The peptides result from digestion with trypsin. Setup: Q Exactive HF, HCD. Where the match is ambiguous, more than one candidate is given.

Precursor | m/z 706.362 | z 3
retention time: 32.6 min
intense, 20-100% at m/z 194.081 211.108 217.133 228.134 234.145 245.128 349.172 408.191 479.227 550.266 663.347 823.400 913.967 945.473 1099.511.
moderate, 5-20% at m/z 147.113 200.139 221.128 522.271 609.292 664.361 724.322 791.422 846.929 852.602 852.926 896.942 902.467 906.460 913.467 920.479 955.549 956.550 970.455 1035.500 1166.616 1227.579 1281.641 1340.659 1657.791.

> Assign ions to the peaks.
147.11: y1; 234.15: y2; 349.17: y3; 609.29: y5; 724.32: y6; 970.46: y8; 1099.51: y9; 1227.58: y10; 1340.66: y11; 896.94: y15²⁺; 945.47: y16²⁺; 228.13: b2; 906.46: y8-CH4SO; 1035.50: y9-CH4SO; 913.47: y16-CH4SO²⁺; 211.11: b2-NH3; 200.14: a2; 217.13: internal PF-CO; 245.13: internal PF; 408.19: internal PFY; 479.23: internal PFYA; 550.27: internal PFYAA; 663.35: internal PFYAAL; 913.97: y16-CH4SO²⁺ iso1

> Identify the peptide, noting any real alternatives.
VQPFYAALKEFVDLM[Oxidation]N[Deamidated]SK (prob. 0.99)

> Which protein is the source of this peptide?
Gamma-butyrobetaine dioxygenase (BBOX1, O75936), residues 307 to 324.

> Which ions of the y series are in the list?
y1, y2, y3, y5, y6, y8, y9, y10, y11, y15 and y16.

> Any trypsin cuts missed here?
Total missed: 1 (after K9).

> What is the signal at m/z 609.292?
m/z 609.292 is due to y5, that is, the last 5 residues (LMNSK), charge 1+.